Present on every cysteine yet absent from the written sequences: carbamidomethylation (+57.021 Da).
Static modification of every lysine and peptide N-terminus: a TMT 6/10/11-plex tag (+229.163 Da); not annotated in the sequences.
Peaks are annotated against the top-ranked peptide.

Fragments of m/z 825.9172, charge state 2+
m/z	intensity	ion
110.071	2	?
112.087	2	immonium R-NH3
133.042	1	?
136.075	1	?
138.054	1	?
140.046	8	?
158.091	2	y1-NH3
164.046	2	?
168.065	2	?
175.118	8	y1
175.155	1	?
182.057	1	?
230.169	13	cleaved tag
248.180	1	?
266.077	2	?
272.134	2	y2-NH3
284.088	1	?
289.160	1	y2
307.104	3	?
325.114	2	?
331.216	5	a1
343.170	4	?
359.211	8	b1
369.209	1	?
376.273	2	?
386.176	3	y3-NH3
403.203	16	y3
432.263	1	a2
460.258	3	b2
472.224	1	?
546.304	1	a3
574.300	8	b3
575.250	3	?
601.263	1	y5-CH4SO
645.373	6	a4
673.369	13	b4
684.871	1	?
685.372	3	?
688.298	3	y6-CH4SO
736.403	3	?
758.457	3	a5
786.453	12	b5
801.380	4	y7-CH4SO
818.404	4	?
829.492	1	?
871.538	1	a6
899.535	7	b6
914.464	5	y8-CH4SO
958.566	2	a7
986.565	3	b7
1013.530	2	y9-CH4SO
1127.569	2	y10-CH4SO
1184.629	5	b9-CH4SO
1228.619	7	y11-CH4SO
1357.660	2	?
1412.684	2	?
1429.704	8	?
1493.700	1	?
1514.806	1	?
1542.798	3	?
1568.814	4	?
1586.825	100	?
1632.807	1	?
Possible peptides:
- ETNVILSM(+15.99)DNNR: 99%
Matched intensity: 46%; Bonds covered: 10 of 11; From protein: Keratin, type II cytoskeletal 1 (KRT1, P04264); Species: Homo sapiens; Residues the ladder does not order: M8-D9

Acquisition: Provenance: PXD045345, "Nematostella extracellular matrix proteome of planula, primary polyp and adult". Biological source: Nematostella vectensis. The study defines the extracellular matrix proteome (matrisome) of the sea anemone Nematostella vectensis and how it changes across life stages. Decellularized mesoglea from planula larvae (3 dpf), primary polyps (10 dpf) and adults was analysed in biological triplicates by TMT9plex quantitative proteomics with high pH fractionation. Conditions of this sample: material: decellularized mesoglea (extracellular matrix). enzyme=trypsin. Data acquired on Q Exactive.